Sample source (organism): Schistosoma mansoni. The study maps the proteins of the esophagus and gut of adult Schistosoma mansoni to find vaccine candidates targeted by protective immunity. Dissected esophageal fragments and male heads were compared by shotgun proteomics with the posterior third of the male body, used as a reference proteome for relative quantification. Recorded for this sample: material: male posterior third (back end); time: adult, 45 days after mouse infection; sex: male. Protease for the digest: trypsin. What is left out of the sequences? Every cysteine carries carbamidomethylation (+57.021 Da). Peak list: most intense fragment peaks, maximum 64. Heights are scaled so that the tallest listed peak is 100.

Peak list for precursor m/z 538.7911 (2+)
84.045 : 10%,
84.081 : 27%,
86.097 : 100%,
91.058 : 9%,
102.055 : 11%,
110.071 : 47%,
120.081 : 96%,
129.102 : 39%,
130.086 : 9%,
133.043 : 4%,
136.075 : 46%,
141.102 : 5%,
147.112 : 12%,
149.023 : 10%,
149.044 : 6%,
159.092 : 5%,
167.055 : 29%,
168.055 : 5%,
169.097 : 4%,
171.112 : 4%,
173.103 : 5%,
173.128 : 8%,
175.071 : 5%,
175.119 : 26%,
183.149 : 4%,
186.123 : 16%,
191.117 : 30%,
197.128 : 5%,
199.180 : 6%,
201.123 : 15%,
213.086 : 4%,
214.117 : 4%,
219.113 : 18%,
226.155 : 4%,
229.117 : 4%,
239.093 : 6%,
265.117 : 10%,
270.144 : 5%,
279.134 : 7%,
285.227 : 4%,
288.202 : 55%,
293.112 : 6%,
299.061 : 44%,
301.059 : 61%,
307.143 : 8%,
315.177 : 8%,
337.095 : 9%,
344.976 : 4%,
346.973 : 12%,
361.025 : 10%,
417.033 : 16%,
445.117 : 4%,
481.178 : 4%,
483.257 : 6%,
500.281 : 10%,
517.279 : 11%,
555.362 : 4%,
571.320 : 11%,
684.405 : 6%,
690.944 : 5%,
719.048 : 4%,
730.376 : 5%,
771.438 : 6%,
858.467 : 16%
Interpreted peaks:
175.119	y1
288.202	y2
500.281	y4
571.320	y5
684.405	y6
771.438	y7
858.467	y8
219.113	b2
483.257	y4-NH3
191.117	a2
86.097	Imm-L/I
120.081	Imm-F
Assignment: FASSLAPDIR (firm, 99%)
Calculated monoisotopic mass: 1075.5662 Da
Error: +1.3 ppm
Matched intensity: 38%
Bonds covered: 7 of 9